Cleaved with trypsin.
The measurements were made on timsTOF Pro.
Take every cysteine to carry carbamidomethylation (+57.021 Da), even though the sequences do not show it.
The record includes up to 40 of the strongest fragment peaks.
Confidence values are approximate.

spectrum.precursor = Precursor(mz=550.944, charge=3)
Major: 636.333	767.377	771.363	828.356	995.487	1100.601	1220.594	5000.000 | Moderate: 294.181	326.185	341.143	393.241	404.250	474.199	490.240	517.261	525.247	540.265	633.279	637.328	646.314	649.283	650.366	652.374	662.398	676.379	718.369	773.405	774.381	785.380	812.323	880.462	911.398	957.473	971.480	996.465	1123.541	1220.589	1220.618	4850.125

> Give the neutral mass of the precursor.
Take the m/z, subtract 1.00728, multiply what remains by 3, and you get 1649.810 Da.

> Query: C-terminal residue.
Lysine, written K.

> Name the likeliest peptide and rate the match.
SQSKPQDIMNEVFK, 99%

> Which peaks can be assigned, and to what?
y6	767.377
y5	636.333
y10	1220.594
b7	771.363
y8	995.487
y2	294.181
y7	880.462
y12^2+	718.369
y9	1123.541
internal-DIMN	474.199

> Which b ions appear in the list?
b7.

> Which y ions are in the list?
y2, y5, y6, y7, y8, y9, y10 and y12.

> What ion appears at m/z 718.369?
m/z 718.369 = y12^2+; the last 12 residues (SKPQDIMNEVFK), charge 2+.